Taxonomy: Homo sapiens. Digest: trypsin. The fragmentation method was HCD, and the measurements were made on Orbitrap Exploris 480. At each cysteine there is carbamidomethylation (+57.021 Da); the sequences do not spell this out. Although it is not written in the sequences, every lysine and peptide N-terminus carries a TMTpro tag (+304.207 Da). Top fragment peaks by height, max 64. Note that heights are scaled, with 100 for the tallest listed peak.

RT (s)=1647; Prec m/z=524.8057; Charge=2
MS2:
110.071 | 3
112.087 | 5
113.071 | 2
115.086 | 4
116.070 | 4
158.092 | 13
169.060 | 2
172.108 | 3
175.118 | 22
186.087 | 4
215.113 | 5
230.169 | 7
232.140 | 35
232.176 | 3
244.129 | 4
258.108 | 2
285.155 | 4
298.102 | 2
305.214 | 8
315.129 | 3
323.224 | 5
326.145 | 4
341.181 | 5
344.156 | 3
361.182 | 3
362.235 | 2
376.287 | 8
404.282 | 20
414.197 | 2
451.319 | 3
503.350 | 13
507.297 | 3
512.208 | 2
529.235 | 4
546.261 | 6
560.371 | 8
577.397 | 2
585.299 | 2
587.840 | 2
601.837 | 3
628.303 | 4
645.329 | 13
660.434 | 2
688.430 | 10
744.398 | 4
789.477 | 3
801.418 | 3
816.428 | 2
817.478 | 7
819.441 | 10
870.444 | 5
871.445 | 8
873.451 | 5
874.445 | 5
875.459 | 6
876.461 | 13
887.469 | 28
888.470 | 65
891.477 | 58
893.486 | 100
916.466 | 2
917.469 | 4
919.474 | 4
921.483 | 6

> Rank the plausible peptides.
VVGQQ[Deamidated]GR
Chance of being right: 0.99

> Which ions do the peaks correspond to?
175.118 y1 | 232.140 y2 | 361.182 y3 | 546.261 y5 | 645.329 y6 | 404.282 b1 | 503.350 b2 | 560.371 b3 | 688.430 b4 | 817.478 b5 | 158.092 y1-NH3 | 215.113 y2-NH3 | 344.156 y3-NH3 | 529.235 y5-NH3 | 628.303 y6-NH3 | 376.287 a1 | 660.434 a4 | 789.477 a5 | 285.155 internal VGQ | 315.129 internal GQQ[Deamidated] | 414.197 internal VGQQ[Deamidated] | 112.087 R-NH3 immonium | 305.214 cleaved tag

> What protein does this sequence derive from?
Tripeptidyl-peptidase 1 (TPP1, O14773), residues 260 to 266.

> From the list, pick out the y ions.
y1, y2, y3, y5 and y6.